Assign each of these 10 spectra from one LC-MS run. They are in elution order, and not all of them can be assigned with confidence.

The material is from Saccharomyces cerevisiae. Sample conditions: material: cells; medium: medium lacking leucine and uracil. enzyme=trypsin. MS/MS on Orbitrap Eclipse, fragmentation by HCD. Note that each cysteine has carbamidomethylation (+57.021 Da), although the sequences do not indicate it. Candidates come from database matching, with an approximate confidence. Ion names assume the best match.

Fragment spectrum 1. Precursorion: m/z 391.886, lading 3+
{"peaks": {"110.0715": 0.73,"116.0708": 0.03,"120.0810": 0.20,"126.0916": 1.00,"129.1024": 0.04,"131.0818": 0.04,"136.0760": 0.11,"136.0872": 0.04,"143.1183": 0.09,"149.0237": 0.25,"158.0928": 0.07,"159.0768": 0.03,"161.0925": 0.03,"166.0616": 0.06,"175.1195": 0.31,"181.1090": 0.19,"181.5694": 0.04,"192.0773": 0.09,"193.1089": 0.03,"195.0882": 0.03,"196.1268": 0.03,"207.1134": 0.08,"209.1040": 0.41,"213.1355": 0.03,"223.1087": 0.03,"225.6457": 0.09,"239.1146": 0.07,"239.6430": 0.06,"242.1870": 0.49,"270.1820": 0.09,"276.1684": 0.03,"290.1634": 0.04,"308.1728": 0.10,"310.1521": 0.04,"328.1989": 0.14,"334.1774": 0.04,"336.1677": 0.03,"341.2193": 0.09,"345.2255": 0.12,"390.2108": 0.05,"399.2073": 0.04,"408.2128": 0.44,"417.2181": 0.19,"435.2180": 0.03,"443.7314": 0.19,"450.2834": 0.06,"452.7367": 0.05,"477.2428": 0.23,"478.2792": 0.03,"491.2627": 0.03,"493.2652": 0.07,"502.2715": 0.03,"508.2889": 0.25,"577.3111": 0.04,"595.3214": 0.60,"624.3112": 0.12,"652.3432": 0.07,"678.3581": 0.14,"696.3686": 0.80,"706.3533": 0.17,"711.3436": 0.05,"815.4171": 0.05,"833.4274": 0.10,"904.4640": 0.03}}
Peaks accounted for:
y1+ +R 175.1195
y2+ +K(+42.01) 345.2255
y3+ +Y 508.2889
y4+ +S 595.3214
y5+ +T 696.3686
y6+ +H 833.4274
y6++ 417.2181
y7+ +A 904.4640
y7++ 452.7367
y8++ +V 502.2715
b2+ +K(+42.01)V 270.1820
b3+ +A 341.2193
b4+ +H 478.2792
b4++ 239.6430
b5++ +T 290.1634
y1-NH3+ 158.0928
y2-NH3+ 328.1989
y3-NH3+ 491.2627
y4-H2O+ 577.3111
y5-H2O+ 678.3581
y6-H2O+ 815.4171
y6-H2O++ 408.2128
y7-H2O++ 443.7314
y8-H2O++ 493.2652
a1+ 143.1183
a2+ 242.1870
a4+ 450.2834
internal AH-CO 181.1090
internal AH 209.1040
internal HT 239.1146
internal VAH 308.1728
internal AHT 310.1521
internal YK(+42.01) 334.1774
imm H 110.0715
imm K(ac)-NH3 126.0916
imm Y 136.0760
Peptide matches: {"K(+42.01)VAHTSYK(+42.01)R": "fairly high"}
Modified residues: acetylation on K1 and acetylation on K8
Bond coverage: 8 of 8
Protein: Proteasome subunit alpha type-2 (PRE8, P23639)
Protein's organism: Saccharomyces cerevisiae

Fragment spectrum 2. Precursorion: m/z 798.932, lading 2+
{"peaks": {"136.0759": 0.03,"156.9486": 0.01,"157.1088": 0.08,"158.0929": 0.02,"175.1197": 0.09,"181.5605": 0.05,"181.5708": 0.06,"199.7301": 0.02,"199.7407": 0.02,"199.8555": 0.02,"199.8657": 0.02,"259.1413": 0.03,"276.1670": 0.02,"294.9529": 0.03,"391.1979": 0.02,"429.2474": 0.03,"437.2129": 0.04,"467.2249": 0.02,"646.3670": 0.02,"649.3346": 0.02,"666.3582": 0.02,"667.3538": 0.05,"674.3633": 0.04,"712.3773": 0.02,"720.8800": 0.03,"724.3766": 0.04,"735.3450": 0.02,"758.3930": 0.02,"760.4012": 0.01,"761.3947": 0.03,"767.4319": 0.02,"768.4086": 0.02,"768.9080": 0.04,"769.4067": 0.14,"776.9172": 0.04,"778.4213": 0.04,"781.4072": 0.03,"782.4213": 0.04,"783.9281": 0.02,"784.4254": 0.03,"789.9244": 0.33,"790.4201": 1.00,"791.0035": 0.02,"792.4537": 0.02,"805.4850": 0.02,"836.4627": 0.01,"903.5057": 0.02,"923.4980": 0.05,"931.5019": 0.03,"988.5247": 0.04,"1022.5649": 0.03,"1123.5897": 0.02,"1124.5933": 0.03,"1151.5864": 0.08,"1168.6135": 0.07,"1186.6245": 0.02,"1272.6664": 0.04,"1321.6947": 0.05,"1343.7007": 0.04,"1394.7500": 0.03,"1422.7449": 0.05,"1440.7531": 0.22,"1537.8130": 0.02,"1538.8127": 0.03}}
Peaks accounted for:
y1+ +R 175.1197
y2+ +T 276.1670
y5+ +GYK(+42.01) 666.3582
y6+ +K(+42.01) 836.4627
y7+ +S 923.4980
y8+ +V 1022.5649
y10+ +SY 1272.6664
y11+ +A 1343.7007
y12+ +P 1440.7531
y12++ 720.8800
b6+ 674.3633
b7+ +S 761.3947
b8+ +K(+42.01) 931.5019
b9+ +G 988.5247
b10+ +Y 1151.5864
b11+ +K(+42.01) 1321.6947
b12+ +T 1422.7449
y1-H2O+ 157.1088
y1-NH3+ 158.0929
y2-NH3+ 259.1413
y3-NH3+ 429.2474
y5-NH3+ 649.3346
y9-NH3+ 1168.6135
a6+ 646.3670
a8+ 903.5057
a10+ 1123.5897
a12+ 1394.7500
precursor-H2O++ 789.9244
precursor-NH3++ 790.4201
internal K(+42.01)GY 391.1979
imm Y 136.0759
Peptide matches: {"RPASYVSK(+42.01)GYK(+42.01)TR": "fairly high"}
Modified residues: acetylation on K8 and acetylation on K11
Bond coverage: 11 of 12
Protein: Multifunctional protein URA2 (URA2, P07259)
Protein's organism: Saccharomyces cerevisiae

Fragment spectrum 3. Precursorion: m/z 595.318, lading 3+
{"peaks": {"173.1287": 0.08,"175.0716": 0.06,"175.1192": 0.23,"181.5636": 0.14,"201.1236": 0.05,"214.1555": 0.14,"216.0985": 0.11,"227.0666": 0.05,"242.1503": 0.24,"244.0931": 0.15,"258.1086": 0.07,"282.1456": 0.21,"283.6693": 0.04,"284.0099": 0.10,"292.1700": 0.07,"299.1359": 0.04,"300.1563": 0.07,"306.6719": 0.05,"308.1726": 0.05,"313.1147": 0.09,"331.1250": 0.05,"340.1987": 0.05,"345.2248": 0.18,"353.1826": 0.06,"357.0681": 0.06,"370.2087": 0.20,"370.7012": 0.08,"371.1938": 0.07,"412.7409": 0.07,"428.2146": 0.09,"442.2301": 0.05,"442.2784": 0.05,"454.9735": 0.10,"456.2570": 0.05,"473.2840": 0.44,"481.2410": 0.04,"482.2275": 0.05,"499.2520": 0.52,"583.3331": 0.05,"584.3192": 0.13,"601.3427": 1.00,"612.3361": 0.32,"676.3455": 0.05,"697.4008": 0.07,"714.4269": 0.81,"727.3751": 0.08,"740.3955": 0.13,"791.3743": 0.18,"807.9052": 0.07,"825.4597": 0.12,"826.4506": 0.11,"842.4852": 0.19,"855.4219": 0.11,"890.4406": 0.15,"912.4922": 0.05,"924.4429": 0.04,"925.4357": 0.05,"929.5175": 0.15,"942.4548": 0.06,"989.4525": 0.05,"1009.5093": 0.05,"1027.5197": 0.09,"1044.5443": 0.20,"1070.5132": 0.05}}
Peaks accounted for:
y1+ +R 175.1192
y2+ +K(+42.01) 345.2248
y3+ +Q 473.2840
y4+ +Q 601.3427
y5+ +L 714.4269
y6+ +Q 842.4852
y7+ +S 929.5175
y8+ +D 1044.5443
b2+ +(+42.01)-KA 242.1503
b3+ +Q 370.2087
b4+ +E 499.2520
b5+ +L 612.3361
b5++ 306.6719
b6+ +Q 740.3955
b6++ 370.7012
b7+ +D 855.4219
b7++ 428.2146
b8+ +S 942.4548
b9+ +Q 1070.5132
y3-NH3+ 456.2570
y4-H2O+ 583.3331
y4-NH3+ 584.3192
y5-NH3+ 697.4008
y6-NH3+ 825.4597
y7-NH3+ 912.4922
y8-NH3+ 1027.5197
b3-NH3+ 353.1826
b4-H2O+ 481.2410
b4-NH3+ 482.2275
b8-H2O+ 924.4429
b8-NH3+ 925.4357
a2+ 214.1555
internal SQ 216.0985
internal QD 244.0931
internal QE 258.1086
internal QDS-H2O 313.1147
internal QDS 331.1250
internal QEL 371.1938
internal AQEL 442.2301
Peptide matches: {"(+42.01)-KAQELQDSQLQQK(+42.01)R": "low", "K(+42.01)AQELQDSQLQQK(+42.01)R": "very low"}

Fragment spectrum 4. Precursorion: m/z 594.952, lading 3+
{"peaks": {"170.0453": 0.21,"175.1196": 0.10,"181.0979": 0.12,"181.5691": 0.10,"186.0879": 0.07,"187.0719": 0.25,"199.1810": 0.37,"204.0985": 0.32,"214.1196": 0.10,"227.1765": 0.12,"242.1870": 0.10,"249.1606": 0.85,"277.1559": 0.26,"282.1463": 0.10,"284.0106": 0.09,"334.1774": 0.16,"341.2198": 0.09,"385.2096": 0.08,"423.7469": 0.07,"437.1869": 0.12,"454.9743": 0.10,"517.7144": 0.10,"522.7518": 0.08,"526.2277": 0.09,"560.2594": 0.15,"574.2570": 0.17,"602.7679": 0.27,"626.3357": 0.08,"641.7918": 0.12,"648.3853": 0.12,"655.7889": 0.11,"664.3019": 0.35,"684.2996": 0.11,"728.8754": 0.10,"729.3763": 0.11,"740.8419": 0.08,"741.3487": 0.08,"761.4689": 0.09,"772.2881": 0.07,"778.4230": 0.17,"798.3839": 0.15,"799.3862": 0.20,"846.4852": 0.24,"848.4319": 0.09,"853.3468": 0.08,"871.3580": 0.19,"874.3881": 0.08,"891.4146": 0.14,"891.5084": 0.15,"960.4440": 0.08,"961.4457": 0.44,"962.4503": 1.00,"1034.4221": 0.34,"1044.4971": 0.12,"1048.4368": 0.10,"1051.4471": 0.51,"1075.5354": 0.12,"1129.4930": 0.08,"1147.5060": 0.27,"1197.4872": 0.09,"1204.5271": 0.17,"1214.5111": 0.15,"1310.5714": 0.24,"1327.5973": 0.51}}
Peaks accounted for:
y2+ +NA 204.0985
b2+ +LY 277.1559
b3+ +C 437.1869
b8+ 1048.4368
b9+ +V 1147.5060
b9++ 574.2570
b10+ +Y 1310.5714
b10++ 655.7889
b11++ +K(+42.01) 740.8419
y2-H2O+ 186.0879
y2-NH3+ 187.0719
b9-H2O+ 1129.4930
a2+ 249.1606
b11++ 13C 741.3487
Peptide matches: {"LYCGK(+42.01)CHSVYK(+42.01)VNA": "fairly high"}
Modified residues: acetylation on K5 and acetylation on K11
Bond coverage: 7 of 13
Protein: Ubiquitin-ribosomal protein eS31 fusion protein (RPS31, P05759)
Protein's organism: Saccharomyces cerevisiae

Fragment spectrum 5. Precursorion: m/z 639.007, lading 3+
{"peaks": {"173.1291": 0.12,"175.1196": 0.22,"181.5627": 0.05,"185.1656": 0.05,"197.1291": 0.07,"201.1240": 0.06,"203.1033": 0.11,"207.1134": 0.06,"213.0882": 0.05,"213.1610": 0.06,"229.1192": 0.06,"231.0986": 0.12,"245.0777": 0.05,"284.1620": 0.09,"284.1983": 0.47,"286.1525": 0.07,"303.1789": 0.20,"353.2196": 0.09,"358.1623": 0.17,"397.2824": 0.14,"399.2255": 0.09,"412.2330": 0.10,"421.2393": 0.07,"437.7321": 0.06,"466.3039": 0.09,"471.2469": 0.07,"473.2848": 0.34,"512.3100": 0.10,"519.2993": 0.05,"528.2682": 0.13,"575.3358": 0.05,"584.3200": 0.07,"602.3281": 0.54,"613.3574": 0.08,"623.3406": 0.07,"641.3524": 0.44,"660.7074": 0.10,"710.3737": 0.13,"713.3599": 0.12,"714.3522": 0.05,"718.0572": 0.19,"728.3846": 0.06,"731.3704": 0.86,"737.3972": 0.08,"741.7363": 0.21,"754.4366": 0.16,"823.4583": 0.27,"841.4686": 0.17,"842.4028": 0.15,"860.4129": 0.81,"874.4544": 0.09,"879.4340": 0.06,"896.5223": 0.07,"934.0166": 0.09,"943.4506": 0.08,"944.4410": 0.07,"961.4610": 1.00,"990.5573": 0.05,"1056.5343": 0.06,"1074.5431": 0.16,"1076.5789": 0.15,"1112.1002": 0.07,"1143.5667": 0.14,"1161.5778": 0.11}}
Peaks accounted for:
y1+ +R 175.1196
y2+ +Q 303.1789
y3+ +K(+42.01) 473.2848
y4+ +E 602.3281
y5+ +E 731.3704
y6+ +E 860.4129
y7+ +T 961.4610
y8+ +L 1074.5431
y9+ +S 1161.5778
b2+ +LK(+42.01) 284.1983
b3+ +L 397.2824
b4+ +D 512.3100
b5+ +E 641.3524
b6+ +I 754.4366
b7+ +S 841.4686
b7++ 421.2393
y2-NH3+ 286.1525
y4-H2O+ 584.3200
y5-H2O+ 713.3599
y6-H2O+ 842.4028
y7-H2O+ 943.4506
y7-NH3+ 944.4410
y8-H2O+ 1056.5343
y9-H2O+ 1143.5667
b5-H2O+ 623.3406
b7-H2O+ 823.4583
b7-H2O++ 412.2330
b9-H2O++ 519.2993
a5+ 613.3574
internal IS-CO 173.1291
internal IS 201.1240
internal TE-CO 203.1033
internal TE-H2O 213.0882
internal LD 229.1192
internal TE 231.0986
internal DE 245.0777
internal LDE 358.1623
internal K(+42.01)LD 399.2255
internal LDEI 471.2469
internal K(+42.01)LDE 528.2682
Peptide matches: {"LK(+42.01)LDEISLTEEEK(+42.01)QR": "medium", "(+42.01)-LKLDEISLTEEEK(+42.01)QR": "very low"}
Protein: CTP synthase 1 (URA7, P28274)
Protein's organism: Saccharomyces cerevisiae

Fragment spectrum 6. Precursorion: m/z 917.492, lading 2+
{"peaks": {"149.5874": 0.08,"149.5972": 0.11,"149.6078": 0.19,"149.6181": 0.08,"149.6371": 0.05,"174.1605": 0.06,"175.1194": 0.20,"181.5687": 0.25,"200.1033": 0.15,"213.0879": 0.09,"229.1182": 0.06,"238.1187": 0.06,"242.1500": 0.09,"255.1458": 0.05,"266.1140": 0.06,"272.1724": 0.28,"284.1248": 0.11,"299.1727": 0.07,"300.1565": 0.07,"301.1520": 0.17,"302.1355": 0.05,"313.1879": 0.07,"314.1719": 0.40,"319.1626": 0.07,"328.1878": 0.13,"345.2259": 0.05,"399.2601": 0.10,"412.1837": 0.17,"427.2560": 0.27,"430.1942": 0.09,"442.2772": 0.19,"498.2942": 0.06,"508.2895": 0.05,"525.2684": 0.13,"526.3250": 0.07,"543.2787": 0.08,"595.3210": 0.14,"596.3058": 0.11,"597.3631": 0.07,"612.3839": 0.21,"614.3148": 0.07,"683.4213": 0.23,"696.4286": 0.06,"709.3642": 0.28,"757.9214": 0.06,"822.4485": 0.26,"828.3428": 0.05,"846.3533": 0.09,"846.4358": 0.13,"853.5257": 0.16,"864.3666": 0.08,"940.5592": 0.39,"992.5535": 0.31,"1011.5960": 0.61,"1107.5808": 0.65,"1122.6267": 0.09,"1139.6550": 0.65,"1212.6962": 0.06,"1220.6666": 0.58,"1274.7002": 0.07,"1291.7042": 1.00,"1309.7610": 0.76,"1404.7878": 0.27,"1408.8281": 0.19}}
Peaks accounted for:
y1+ +R 175.1194
y2+ +K(+42.01) 345.2259
y3+ +Y 508.2895
y4+ +S 595.3210
y5+ +N 709.3642
y6+ +I 822.4485
y7+ +K(+42.01) 992.5535
y8+ +D 1107.5808
y9+ +I 1220.6666
y10+ +A 1291.7042
y11+ +L 1404.7878
b3+ +ETA 302.1355
b4+ +Q 430.1942
b5+ +L 543.2787
b6+ +A 614.3148
y12-H2O++ 757.9214
b2-H2O+ 213.0879
b3-H2O+ 284.1248
b4-H2O+ 412.1837
b5-H2O+ 525.2684
b6-H2O+ 596.3058
internal AID 300.1565
internal TAQ 301.1520
internal AQL 313.1879
Peptide matches: {"ETAQLAIDK(+42.01)INSYK(+42.01)R": "fairly high"}
Modified residues: acetylation on K9 and acetylation on K14
Bond coverage: 12 of 14
Protein: ARS-binding factor 1 (ABF1, P14164)
Protein's organism: Saccharomyces cerevisiae

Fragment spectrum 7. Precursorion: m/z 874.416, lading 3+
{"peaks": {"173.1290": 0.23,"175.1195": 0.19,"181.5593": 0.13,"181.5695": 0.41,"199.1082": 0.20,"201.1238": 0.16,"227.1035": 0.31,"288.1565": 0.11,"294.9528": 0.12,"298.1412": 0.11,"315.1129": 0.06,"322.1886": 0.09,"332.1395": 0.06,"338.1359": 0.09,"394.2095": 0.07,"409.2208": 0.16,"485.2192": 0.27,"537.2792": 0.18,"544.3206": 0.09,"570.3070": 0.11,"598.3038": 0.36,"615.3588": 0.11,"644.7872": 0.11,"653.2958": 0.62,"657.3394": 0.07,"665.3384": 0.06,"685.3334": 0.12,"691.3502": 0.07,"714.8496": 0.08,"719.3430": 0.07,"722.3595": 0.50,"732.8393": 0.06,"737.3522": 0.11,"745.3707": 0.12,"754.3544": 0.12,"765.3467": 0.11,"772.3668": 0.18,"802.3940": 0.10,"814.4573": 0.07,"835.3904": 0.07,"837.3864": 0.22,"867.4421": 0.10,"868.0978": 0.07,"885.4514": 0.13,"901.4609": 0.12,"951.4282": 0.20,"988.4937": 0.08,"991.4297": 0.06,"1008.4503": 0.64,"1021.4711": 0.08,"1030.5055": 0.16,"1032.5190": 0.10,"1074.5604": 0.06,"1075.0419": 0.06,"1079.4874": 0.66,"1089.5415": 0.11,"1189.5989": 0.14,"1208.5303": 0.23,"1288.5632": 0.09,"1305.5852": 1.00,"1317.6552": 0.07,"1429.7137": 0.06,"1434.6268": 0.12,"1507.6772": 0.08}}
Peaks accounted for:
y1+ +R 175.1195
y4+ +AK(+42.01)Q 544.3206
y5+ +A 615.3588
y7+ +AQ 814.4573
y9+ +AM(+15.99) 1032.5190
y13++ 714.8496
Peptide matches: {"FFPTDELEN(+0.98)VPDSPAM(+15.99)AQAAK(+42.01)QR": "low"}

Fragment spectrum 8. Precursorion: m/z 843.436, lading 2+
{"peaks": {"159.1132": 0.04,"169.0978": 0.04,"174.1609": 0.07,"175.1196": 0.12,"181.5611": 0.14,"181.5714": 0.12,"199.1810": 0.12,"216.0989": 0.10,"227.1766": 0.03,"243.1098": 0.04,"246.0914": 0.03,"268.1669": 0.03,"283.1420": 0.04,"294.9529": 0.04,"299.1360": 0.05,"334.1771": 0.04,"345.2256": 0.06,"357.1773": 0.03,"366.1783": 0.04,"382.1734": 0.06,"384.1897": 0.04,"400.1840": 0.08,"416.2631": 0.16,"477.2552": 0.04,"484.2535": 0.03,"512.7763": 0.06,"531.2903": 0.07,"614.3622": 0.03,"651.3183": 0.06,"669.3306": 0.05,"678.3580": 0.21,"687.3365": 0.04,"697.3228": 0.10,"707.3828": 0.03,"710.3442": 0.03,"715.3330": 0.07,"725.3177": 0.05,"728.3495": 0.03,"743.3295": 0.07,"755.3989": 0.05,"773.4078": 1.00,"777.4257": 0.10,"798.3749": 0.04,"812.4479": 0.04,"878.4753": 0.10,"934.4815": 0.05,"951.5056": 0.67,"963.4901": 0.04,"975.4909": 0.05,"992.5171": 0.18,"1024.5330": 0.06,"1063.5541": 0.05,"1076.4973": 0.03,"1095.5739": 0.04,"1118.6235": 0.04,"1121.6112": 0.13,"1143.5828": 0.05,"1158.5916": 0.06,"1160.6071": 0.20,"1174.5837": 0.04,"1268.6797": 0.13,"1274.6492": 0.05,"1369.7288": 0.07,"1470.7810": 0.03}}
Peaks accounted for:
y1+ +R 175.1196
y5+ 707.3828
y7+ +PF 951.5056
y8+ +K(+42.01) 1121.6112
y9+ +F 1268.6797
y10+ +T 1369.7288
y11+ +T 1470.7810
b2+ +NT 216.0989
y7-NH3+ 934.4815
b3-H2O+ 299.1360
b4-H2O+ 400.1840
Peptide matches: {"NTTTFK(+42.01)PFTNK(+42.01)FR": "fairly high"}
Modified residues: acetylation on K6 and acetylation on K11
Bond coverage: 7 of 12
Protein: Pre-rRNA-processing protein RIX1 (RIX1, P38883)
Protein's organism: Saccharomyces cerevisiae

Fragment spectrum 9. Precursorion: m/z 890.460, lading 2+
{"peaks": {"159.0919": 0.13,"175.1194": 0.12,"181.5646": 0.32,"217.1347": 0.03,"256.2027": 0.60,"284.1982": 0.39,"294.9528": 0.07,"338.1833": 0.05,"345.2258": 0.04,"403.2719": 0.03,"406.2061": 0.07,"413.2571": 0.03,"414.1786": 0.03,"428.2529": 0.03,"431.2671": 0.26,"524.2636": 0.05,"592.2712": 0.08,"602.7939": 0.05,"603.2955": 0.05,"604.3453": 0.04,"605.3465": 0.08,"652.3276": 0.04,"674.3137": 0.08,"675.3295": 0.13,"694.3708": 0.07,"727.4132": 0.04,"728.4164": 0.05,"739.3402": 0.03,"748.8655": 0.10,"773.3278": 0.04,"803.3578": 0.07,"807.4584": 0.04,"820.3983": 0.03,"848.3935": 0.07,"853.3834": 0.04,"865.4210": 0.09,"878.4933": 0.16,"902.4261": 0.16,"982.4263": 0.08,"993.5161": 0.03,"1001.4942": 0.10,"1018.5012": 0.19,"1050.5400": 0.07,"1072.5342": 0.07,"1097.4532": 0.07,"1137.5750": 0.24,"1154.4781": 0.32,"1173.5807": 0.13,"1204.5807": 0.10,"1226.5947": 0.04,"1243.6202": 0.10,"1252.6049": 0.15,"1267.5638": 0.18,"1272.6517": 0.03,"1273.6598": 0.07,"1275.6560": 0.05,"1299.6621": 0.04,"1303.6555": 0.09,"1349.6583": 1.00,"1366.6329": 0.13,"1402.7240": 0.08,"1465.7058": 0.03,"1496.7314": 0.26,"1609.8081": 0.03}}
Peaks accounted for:
y1+ +R 175.1194
y2+ +Y 338.1833
y3+ +W 524.2636
y4+ +K(+42.01) 694.3708
y5+ +L 807.4584
y6+ +A 878.4933
y7+ +D 993.5161
y8+ +G 1050.5400
y9+ +S 1137.5750
y10+ +D 1252.6049
y11+ +P 1349.6583
y11++ 675.3295
y12+ +F 1496.7314
y12++ 748.8655
y13+ +L 1609.8081
b2+ +K(+42.01)L 284.1982
b3+ +F 431.2671
b8+ 902.4261
b3-H2O+ 413.2571
a2+ 256.2027
a3+ 403.2719
imm W 159.0919
Peptide matches: {"K(+42.01)LFPDSGDALK(+42.01)WYR": "fairly high"}
Modified residues: acetylation on K1 and acetylation on K11
Bond coverage: 13 of 13
Protein: RNA exonuclease NGL2 (NGL2, Q03264)
Protein's organism: Saccharomyces cerevisiae

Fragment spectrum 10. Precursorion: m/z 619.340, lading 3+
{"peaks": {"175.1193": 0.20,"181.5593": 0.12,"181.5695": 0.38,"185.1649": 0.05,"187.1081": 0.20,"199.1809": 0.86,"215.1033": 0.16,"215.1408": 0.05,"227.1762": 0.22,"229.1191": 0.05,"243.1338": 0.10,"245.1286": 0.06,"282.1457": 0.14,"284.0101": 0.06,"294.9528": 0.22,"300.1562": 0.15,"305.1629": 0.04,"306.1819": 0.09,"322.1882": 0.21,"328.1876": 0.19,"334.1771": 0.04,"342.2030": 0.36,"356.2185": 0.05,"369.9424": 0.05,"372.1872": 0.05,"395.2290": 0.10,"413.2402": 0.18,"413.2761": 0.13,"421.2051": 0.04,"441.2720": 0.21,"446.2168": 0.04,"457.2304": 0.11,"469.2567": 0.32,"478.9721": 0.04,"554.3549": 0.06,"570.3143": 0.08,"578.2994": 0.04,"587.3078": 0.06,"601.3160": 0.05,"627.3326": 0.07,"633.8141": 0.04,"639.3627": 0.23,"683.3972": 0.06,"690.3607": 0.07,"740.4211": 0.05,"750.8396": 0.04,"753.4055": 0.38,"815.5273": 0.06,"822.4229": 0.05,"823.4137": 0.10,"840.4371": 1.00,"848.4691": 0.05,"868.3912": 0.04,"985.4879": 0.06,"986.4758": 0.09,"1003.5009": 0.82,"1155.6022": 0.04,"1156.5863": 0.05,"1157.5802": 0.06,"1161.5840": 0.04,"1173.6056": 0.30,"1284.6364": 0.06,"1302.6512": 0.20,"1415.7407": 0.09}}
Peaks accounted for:
y1+ +R 175.1193
y2+ +F 322.1882
y3+ +F 469.2567
y4+ +K(+42.01) 639.3627
y5+ +N 753.4055
y6+ +S 840.4371
y7+ +Y 1003.5009
y8+ +K(+42.01) 1173.6056
y8++ 587.3078
y9+ +E 1302.6512
y10+ +L 1415.7407
b2+ +LI 227.1762
b3+ +D 342.2030
b4+ +V 441.2720
b5+ +L 554.3549
b6+ +E 683.3972
y2-NH3+ 305.1629
y6-H2O+ 822.4229
y6-NH3+ 823.4137
y7-H2O+ 985.4879
y7-NH3+ 986.4758
y8-H2O+ 1155.6022
y8-NH3+ 1156.5863
y8-H2O++ 578.2994
y9-H2O+ 1284.6364
a2+ 199.1809
a4+ 413.2761
internal DV-CO 187.1081
internal DV 215.1033
internal LE-CO 215.1408
internal ID 229.1191
internal LE 243.1338
internal EK(+42.01)-H2O 282.1457
internal EK(+42.01) 300.1562
internal K(+42.01)Y-CO 306.1819
internal IDV 328.1876
internal K(+42.01)Y 334.1771
internal SNK(+42.01) 372.1872
internal LEK(+42.01)-H2O 395.2290
internal LEK(+42.01) 413.2402
internal DVLE 457.2304
y8-NH3+ 13C 1157.5802
Peptide matches: {"LIDVLEK(+42.01)YSNK(+42.01)FFR": "fairly high"}
Modified residues: acetylation on K7 and acetylation on K11
Bond coverage: 12 of 13
Protein: ATP-dependent RNA helicase MSS116, mitochondrial (MSS116, P15424)
Protein's organism: Saccharomyces cerevisiae